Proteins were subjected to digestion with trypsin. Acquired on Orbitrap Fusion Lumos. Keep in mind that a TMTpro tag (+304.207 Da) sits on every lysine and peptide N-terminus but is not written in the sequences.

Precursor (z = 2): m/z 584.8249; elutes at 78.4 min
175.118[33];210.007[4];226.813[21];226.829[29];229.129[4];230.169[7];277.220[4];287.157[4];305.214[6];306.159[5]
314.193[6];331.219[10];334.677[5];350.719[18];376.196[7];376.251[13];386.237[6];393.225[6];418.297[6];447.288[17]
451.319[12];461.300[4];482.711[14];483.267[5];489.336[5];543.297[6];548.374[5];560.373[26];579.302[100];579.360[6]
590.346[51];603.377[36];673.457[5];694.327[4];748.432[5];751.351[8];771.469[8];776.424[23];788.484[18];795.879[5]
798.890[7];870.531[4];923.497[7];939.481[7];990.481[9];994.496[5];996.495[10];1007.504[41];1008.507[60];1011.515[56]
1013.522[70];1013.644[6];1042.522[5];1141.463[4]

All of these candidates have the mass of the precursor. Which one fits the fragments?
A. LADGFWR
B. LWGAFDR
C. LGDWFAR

It is C, LGDWFAR. Matched ions (b and y): 4 for A, 3 for B and 9 for C.

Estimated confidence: 0.99
Explained peaks:
175.118,y1
393.225,y3
579.302,y4
694.327,y5
751.351,y6
418.297,b1
590.346,b3
776.424,b4
923.497,b5
229.129,y2-NH3
376.196,y3-NH3
748.432,a4
305.214,intact tag